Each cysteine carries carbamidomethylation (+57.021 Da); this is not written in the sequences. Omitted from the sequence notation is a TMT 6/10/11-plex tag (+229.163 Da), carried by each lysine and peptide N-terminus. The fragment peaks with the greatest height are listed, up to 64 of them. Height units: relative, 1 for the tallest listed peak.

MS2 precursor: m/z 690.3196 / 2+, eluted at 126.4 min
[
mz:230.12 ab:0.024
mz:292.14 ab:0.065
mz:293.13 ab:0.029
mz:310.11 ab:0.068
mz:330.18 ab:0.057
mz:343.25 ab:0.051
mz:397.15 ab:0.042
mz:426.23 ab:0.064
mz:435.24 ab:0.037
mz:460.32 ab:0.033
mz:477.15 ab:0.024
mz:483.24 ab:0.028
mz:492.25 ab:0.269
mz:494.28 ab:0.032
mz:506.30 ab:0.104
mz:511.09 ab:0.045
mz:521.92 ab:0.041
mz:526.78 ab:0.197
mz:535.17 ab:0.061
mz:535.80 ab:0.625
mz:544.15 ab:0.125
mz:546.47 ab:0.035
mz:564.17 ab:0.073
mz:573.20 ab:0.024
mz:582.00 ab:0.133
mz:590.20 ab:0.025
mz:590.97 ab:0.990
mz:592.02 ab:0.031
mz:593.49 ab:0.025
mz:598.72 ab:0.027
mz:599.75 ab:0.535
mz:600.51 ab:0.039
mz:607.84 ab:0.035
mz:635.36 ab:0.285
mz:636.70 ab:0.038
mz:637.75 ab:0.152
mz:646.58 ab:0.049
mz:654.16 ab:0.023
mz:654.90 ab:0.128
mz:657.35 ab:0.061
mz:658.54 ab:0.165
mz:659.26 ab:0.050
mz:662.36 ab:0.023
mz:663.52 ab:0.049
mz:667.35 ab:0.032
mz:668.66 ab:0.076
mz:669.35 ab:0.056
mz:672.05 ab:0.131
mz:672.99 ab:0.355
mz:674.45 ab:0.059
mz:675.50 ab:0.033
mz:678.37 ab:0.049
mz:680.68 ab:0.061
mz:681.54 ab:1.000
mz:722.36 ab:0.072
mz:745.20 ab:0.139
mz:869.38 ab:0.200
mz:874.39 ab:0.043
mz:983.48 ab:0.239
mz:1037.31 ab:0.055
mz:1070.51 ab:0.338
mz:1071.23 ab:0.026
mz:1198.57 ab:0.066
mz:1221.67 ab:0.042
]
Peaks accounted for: 310.11: y(2), 397.15: y(3), 745.20: y(6), 874.39: y(7), 1037.31: y(8), 343.25: b(1), 506.30: b(2), 635.36: b(3), 722.36: b(4), 869.38: b(5), 983.48: b(6), 1070.51: b(7), 1198.57: b(8), 292.14: y(2)-18, 681.54: precursor-18^2
Peptide call: LYESM(ox)NSQY
Reliability: 99%
Other candidates: none in contention
Chemical formula: C57[13C]4H91N12[15N]O21S; Calculated mass: 1378.6278 Da; Precursor mass error: -2.3 ppm; Cleavages seen: 8 of 8; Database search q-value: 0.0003; Precursor neutral mass: 1378.625 Da; Specificity: one end was not made by the enzyme

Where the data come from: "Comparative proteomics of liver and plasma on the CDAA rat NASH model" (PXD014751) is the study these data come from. The biological source of the sample is Rattus norvegicus. The sample: strain: Han Wistar (RjHan:WI); time: 12 weeks on diet; diet: CDAA and CSAA animals mixed in one TMT plex. Digest: trypsin. Instrument: Orbitrap Fusion Lumos (fragmentation by CID). MS2 resolution: low (0.5 m/z tolerance).